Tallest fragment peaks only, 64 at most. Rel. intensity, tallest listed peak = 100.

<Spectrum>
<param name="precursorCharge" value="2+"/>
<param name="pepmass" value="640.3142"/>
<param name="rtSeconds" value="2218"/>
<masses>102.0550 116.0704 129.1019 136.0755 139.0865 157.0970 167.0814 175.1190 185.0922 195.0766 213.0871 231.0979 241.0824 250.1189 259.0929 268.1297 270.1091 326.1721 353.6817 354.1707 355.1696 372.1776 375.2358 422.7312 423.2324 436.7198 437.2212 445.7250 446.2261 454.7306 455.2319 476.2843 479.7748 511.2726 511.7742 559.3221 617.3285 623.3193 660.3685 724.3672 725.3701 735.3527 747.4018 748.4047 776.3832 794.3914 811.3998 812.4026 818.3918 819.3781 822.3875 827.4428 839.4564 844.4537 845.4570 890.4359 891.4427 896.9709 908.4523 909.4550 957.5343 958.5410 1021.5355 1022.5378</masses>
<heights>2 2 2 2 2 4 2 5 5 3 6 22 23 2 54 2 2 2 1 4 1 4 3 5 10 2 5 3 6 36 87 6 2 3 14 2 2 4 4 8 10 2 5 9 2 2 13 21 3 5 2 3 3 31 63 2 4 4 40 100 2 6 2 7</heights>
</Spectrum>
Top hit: EELPSTM[Oxidation]TSIR
Est. probability: 0.99
Monoisotopic mass: 1278.6126 Da
Precursor error: +1.0 ppm
Intensity explained: 41%
Bonds covered: 8 of 10
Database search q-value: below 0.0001
Species: Pisum sativum
Stretches of unproven order: S9-I10
Peak annotations:
102.0550 a1
175.1190 y1
231.0979 a2
241.0824 b2-H2O
259.0929 b2
353.6817 y6-H2O^2+
354.1707 b3-H2O
372.1776 b3
375.2358 y3
422.7312 y8-CH4SO^2+
445.7250 y8-H2O^2+
454.7306 y8^2+
476.2843 y4
511.2726 y9^2+
559.3221 y5-CH4SO
623.3193 y5
660.3685 y6-CH4SO
724.3672 y6
747.4018 y7-CH4SO
811.3998 y7
844.4537 y8-CH4SO
890.4359 y8-H2O
908.4523 y8
957.5343 y9-CH4SO
1021.5355 y9

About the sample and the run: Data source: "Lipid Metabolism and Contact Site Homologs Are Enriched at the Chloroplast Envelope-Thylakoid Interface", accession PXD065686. Origin (species): Lathyrus oleraceus. Recorded for this sample: material: chloroplast membrane fraction; extract: sucrose gradient membrane fraction, in-gel tryptic digest. Enzyme used for proteolysis: trypsin. Data acquired on Orbitrap Eclipse.